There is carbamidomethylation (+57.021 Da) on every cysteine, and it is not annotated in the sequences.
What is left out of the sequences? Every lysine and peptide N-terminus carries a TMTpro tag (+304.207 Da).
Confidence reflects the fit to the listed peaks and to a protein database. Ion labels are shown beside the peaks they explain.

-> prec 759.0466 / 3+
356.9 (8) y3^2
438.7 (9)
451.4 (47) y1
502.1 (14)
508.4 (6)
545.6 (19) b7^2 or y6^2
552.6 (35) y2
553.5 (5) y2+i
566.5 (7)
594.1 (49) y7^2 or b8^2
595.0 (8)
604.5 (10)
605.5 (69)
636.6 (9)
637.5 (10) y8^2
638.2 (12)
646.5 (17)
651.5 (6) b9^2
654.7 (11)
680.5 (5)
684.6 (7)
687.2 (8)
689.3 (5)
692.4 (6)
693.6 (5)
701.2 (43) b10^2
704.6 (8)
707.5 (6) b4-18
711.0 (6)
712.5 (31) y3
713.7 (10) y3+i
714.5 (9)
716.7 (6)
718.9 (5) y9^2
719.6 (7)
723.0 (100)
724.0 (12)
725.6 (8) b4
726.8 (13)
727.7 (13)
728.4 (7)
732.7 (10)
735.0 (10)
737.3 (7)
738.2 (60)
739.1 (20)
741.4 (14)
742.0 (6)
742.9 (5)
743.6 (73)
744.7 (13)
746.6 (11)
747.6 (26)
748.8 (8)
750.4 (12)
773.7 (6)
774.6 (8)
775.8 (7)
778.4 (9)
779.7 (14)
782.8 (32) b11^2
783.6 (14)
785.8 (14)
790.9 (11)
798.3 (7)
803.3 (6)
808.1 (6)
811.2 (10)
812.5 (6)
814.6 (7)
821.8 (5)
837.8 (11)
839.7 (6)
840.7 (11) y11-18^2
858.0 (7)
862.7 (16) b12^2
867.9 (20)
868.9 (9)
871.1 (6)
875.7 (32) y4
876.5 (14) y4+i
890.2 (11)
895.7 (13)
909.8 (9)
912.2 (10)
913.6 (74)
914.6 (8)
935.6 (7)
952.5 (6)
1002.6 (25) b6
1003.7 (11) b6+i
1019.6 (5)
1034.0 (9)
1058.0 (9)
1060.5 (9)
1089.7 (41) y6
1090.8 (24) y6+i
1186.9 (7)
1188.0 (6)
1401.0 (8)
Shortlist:
- DGTFNYSPDVYCTK (prob. 0.99)
PTMs: only the fixed ones
Calculated monoisotopic mass: 2274.1124 Da
Mass error: +2.5 ppm
Intensity explained: 32%
Cleavages seen: 9 of 13
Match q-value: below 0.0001
Source protein: RING finger protein unkempt homolog (UNK, Q9C0B0)
Protein positions: 79-92
Order not fixed by the main ion series: D1-F4, S7-P8

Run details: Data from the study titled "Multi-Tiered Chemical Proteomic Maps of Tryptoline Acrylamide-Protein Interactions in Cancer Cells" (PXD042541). Sample from Homo sapiens. Sample details: strain: Ramos; material: cells. For digestion, trypsin was used. Fragmented by CID. The fragment scans are low resolution (about ±0.5 m/z).